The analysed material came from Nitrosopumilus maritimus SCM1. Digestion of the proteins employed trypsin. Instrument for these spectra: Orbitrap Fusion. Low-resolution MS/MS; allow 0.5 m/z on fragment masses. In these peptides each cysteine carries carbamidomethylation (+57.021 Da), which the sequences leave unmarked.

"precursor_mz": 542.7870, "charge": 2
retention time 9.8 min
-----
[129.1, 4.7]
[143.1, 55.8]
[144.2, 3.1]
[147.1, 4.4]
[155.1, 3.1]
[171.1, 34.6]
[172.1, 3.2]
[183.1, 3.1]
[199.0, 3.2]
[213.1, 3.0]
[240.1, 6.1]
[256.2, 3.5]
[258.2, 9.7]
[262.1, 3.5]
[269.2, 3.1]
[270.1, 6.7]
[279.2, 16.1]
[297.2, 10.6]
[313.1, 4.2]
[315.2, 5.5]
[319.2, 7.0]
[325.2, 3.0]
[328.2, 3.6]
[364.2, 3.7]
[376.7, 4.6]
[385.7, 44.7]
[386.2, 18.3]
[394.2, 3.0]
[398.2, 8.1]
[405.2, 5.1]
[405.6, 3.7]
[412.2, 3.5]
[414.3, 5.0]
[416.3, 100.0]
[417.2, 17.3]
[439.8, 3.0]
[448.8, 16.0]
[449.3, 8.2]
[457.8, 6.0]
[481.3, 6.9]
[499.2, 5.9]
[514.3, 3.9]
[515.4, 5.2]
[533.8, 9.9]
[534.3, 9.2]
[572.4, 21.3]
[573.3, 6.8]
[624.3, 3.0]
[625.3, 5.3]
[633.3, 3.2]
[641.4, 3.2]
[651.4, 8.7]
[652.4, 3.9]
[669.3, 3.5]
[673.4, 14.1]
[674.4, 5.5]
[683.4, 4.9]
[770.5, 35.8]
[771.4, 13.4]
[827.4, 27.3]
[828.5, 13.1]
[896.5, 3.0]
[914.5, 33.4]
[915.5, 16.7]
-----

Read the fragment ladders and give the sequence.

In neutral form, the 2+ precursor at m/z 542.7870 has a mass of 1083.559 Da.

y ladder (C-terminus first), start = water + proton (19.018):
y1 147.1: +128.1 = K/Q
y2 262.1: +115.0 = D
y3 319.2: +57.1 = G
y4 416.3: +97.1 = P
y5 515.4: +99.1 = V
y6 572.4: +57.0 = G
y7 673.4: +101.0 = T
y8 770.5: +97.1 = P
y9 827.4: +56.9 = G
y10 914.5: +87.1 = S
Intact peptide (MH+) less the final y ion: 170.1 = a gap consistent with A + V, or G + L/I

Beginning at a proton (1.007), read the b ions from the N-terminus:
b2 171.1: +170.1 = a gap consistent with A + V, or G + L/I
b3 258.2: +87.1 = S
b4 315.2: +57.0 = G
b5 412.2: +97.0 = P
b? 669.3: +257.1 = a gap consistent with A + W, or C(+57.02) + P, or E + K/Q, or R + T

Sequence with mass gaps: (170.1 Da)SGPTGVPGD(K/Q).

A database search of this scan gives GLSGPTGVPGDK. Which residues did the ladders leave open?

The gap of 170.1 is GL, calculated 170.106.
Total: 1083.556 Da calculated, 1083.559 Da from the precursor.

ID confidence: very high
Interpreted peaks: y1 147.1 | y2 262.1 | y3 319.2 | y4 416.3 | y5 515.4 | y6 572.4 | y7 673.4 | y8 770.5 | y8^2+ 385.7 | y9 827.4 | y9^2+ 414.3 | y10 914.5 | y10^2+ 457.8 | y11^2+ 514.3 | b2 171.1 | b3 258.2 | b4 315.2 | b5 412.2 | b8 669.3 | y1-18 129.1 | y4-18 398.2 | y10-18 896.5 | y10-18^2+ 448.8 | b3-18 240.1 | b4-18 297.2 | b5-18 394.2 | b8-18 651.4 | a2 143.1 | a8 641.4 | parent-18^2+ 533.8 | y4 M+1 417.2 | y6 M+1 573.3 | b8-18 M+1 652.4 | y7 M+1 674.4 | y8 M+1 771.4 | y9 M+1 828.5 | y10 M+1 915.5